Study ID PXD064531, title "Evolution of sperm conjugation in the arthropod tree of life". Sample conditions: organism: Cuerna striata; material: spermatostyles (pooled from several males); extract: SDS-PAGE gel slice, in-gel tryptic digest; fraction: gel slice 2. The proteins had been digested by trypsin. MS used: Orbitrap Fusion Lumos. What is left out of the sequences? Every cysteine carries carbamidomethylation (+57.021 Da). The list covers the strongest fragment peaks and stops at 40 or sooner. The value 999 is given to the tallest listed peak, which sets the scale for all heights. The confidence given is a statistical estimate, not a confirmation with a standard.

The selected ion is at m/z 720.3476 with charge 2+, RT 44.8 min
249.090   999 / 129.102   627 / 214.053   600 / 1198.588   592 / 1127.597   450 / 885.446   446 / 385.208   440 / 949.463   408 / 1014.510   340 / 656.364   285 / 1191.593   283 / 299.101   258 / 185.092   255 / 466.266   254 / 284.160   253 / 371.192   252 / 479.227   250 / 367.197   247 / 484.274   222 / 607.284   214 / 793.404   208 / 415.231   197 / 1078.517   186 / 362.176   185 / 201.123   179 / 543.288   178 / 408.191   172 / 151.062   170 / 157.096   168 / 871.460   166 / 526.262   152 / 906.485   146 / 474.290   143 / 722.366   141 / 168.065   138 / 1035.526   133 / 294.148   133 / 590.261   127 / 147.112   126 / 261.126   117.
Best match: TM(+15.99)IETQIQANM(+15.99)K [almost certain]
Modified residues: oxidation on M2 and oxidation on M11 | Elemental formula: C58H102N16O22S2 | Calculated mass: 1438.6796 Da | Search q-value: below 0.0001
Explained peaks:
129.102: y1-H2O
147.112: y1
185.092: b2-CH4SO
249.090: b2
294.148: y2
362.176: b3
408.191: y3
415.231: y4-CH4SO
479.227: y4
543.288: y5-CH4SO
590.261: y5-NH3
607.284: y5
1078.517: y9
1127.597: y10-CH4SO
1191.593: y10
Probable co-eluting peptide: IKYELATTSSQAK [z=2] - y7 722.366, y8 793.404, y9 906.485, y10 1035.526, y11 1198.588